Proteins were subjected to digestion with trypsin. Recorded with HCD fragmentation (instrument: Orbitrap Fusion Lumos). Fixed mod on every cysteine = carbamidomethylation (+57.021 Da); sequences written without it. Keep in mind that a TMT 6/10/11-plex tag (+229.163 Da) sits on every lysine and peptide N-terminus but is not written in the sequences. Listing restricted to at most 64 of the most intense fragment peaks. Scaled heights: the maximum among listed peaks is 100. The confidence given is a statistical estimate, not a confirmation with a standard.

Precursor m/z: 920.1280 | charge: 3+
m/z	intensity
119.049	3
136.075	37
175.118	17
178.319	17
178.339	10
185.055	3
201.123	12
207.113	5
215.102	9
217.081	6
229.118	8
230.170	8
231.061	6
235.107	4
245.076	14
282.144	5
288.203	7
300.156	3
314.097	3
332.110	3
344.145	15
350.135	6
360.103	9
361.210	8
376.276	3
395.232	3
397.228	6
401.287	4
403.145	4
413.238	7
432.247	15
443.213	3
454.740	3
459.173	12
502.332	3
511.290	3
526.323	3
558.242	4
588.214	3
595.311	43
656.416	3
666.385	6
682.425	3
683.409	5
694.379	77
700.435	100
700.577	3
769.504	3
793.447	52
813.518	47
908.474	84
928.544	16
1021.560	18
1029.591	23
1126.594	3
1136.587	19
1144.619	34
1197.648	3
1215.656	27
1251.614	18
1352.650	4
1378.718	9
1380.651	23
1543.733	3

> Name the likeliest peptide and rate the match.
* MAYVVDLDDEYADTDIPTTLIR (prob. 0.99)

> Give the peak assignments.
136.075	immonium Y
175.118	y1
201.123	int DL-CO
207.113	int AY-CO
215.102	int VD
217.081	int DT
229.118	int DL
230.170	tag ion
231.061	int DD
235.107	int AY
245.076	int DE
282.144	int PTT-H2O
288.203	y2
300.156	int PTT
314.097	int DTD-H2O
332.110	int DTD
344.145	int DLD
350.135	int YAD
360.103	int DDE
361.210	b1
401.287	y3
403.145	int ADTD
413.238	int IPTT
432.247	b2
443.213	int VDLD
459.173	int DLDD
502.332	y4
526.323	int PTTLI
595.311	b3
666.385	a4
682.425	y6-H2O
683.409	y6-NH3
694.379	b4
700.435	y6
793.447	b5
813.518	y7
908.474	b6
928.544	y8
1021.560	b7
1029.591	y9
1136.587	b8
1144.619	y10
1197.648	y11-H2O
1215.656	y11
1251.614	b9
1378.718	y12
1380.651	b10

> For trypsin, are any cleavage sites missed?
No.

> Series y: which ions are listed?
y1, y2, y3, y4, y6, y7, y8, y9, y10, y11 and y12.

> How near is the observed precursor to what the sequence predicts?
The m/z calculates to 920.1280, so the error is 0.0 ppm.